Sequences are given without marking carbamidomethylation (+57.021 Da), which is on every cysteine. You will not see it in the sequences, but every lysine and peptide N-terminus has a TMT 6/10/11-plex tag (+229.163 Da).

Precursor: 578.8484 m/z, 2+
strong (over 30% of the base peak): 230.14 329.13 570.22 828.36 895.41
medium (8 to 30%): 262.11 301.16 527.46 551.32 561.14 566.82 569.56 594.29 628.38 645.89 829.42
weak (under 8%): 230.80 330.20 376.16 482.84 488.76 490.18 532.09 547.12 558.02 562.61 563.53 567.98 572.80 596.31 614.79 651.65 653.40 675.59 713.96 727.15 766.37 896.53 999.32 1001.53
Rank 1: VPGLGLESR
Probability: 0.98
Competing matches: n/a
Error: +0.7 ppm
Share of listed intensity explained: 57%
Cleavages seen: 5 of 8
Protein match: Protein capicua homolog (Cic, Q924A2)
Position in protein: 2179-2187
Species: Mus musculus
Order not fixed by the main ion series: P2-L4, S8-R9
Ion assignments:
262.11 → y2
301.16 → a1
329.13 → b1
561.14 → y5
570.22 → parent-H2O^2
596.31 → b4
653.40 → b5
766.37 → b6
828.36 → y8
829.42 → y8+i
895.41 → b7
896.53 → b7+i

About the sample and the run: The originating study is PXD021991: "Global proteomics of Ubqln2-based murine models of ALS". The study's record names Homo sapiens and Mus musculus. Sample conditions: material: hippocampus; tmt channels: Ubqln2 knockout and wild type littermates mixed; method: TMT10-plex SPS-MS3, Orbitrap Fusion; fraction: 11. Enzyme used for proteolysis: trypsin. The experiment used CID for fragmentation. MS2 resolution: low (0.5 m/z tolerance).